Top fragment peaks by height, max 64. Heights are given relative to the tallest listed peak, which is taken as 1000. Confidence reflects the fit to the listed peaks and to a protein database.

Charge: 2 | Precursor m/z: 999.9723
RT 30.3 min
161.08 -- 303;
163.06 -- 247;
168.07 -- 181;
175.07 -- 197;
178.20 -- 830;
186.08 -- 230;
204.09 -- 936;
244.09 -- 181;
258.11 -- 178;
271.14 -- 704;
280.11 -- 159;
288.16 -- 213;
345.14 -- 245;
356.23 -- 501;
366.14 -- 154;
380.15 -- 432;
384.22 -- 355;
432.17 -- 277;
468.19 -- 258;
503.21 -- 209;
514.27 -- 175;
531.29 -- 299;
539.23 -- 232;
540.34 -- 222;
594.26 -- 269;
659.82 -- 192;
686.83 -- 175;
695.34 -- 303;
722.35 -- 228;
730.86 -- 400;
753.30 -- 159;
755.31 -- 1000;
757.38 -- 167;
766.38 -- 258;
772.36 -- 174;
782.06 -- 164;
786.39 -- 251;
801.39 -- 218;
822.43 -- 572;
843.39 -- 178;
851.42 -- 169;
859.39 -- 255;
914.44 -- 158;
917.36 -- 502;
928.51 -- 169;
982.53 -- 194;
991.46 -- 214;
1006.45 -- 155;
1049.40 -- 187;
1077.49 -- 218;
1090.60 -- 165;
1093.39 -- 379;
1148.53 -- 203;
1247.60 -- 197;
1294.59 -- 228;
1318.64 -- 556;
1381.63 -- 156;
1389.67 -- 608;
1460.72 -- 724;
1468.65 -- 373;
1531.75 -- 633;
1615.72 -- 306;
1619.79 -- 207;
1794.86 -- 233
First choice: VGNIFSSGNKDQAAAASTSSS - 99%
Modifications: none; Formula: C81H131N25O34; Monoisotopic mass: 1997.9290 Da; Precursor mass error: +0.5 ppm; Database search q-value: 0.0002; Taxon: Physcomitrium patens; Measured neutral mass: 1997.930 Da; Order not fixed by the main ion series: V1-N3, G8-Q12, S17-T18
Identified fragments:
161.08 -- 303 <?>;
163.06 -- 247 <?>;
168.07 -- 181 <?>;
175.07 -- 197 <y2-18>;
178.20 -- 830 <?>;
186.08 -- 230 <?>;
204.09 -- 936 <?>;
244.09 -- 181 <int. DQ>;
258.11 -- 178 <?>;
271.14 -- 704 <b3>;
280.11 -- 159 <y3>;
288.16 -- 213 <?>;
345.14 -- 245 <?>;
356.23 -- 501 <a4>;
366.14 -- 154 <?>;
380.15 -- 432 <?>;
384.22 -- 355 <b4>;
432.17 -- 277 <?>;
468.19 -- 258 <y5>;
503.21 -- 209 <?>;
514.27 -- 175 <b5-17>;
531.29 -- 299 <b5>;
539.23 -- 232 <y6>;
540.34 -- 222 <?>;
594.26 -- 269 <?>;
659.82 -- 192 <b13(2+)>;
686.83 -- 175 <b14-17(2+)>;
695.34 -- 303 <b14(2+)>;
722.35 -- 228 <b15-17(2+)>;
730.86 -- 400 <b15(2+)>;
753.30 -- 159 <?>;
755.31 -- 1000 <?>;
757.38 -- 167 <b16-18(2+)>;
766.38 -- 258 <b16(2+)>;
772.36 -- 174 <?>;
782.06 -- 164 <?>;
786.39 -- 251 <?>;
801.39 -- 218 <?>;
822.43 -- 572 <?>;
843.39 -- 178 <?>;
851.42 -- 169 <b18-18(2+)>;
859.39 -- 255 <b9-17>;
914.44 -- 158 <?>;
917.36 -- 502 <?>;
928.51 -- 169 <?>;
982.53 -- 194 <?>;
991.46 -- 214 <precursor-17(2+)>;
1006.45 -- 155 <?>;
1049.40 -- 187 <?>;
1077.49 -- 218 <?>;
1090.60 -- 165 <?>;
1093.39 -- 379 <?>;
1148.53 -- 203 <?>;
1247.60 -- 197 <b12>;
1294.59 -- 228 <y14>;
1318.64 -- 556 <b13>;
1381.63 -- 156 <y15>;
1389.67 -- 608 <b14>;
1460.72 -- 724 <b15>;
1468.65 -- 373 <y16>;
1531.75 -- 633 <b16>;
1615.72 -- 306 <y17>;
1619.79 -- 207 <?>;
1794.86 -- 233 <?>

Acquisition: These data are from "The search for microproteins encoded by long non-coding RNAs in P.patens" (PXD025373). The sample material stems from Physcomitrium patens. Recorded for this sample: material: gametophore; extract: endogenous peptides. Take into account that no protease digestion was applied to these peptides. Acquired on Q Exactive HF with HCD.